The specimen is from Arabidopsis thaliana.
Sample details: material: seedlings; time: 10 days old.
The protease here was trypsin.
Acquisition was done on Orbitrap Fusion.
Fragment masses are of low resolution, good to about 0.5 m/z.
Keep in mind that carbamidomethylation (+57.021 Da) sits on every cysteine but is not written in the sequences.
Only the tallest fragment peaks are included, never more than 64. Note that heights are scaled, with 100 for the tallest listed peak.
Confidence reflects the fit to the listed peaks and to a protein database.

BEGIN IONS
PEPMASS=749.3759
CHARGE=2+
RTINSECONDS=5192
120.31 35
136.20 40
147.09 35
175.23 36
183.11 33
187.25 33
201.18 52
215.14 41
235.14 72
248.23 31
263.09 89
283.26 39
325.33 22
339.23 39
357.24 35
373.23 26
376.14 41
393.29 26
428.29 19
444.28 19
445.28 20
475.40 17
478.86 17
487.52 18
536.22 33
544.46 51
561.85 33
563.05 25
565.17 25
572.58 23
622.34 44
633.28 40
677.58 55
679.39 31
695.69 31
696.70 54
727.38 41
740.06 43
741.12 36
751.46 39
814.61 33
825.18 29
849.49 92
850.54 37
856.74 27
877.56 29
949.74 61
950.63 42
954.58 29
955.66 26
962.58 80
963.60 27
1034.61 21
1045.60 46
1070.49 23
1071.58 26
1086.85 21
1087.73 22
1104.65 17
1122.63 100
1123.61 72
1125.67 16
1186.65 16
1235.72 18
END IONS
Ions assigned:
1122.63	y9
849.49	y7
263.09	b2
962.58	y8
1123.61	y9 13C
235.14	a2
622.34	y5
376.14	b3
850.54	y7 13C
147.09	y1
561.85	y9++
536.22	b4
248.23	y2
963.60	y8 13C
1235.72	y10
1104.65	y9-H2O
Peptide call: DFICLVQTCLTK (99%)
Modifications: only the fixed ones
Elemental formula: C65H108N16O20S2
Mass error: +0.4 ppm
Backbone bonds with an ion: 7 of 11
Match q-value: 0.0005
Residues whose order the peaks leave open: D1-F2, V6-Q7, T8-L10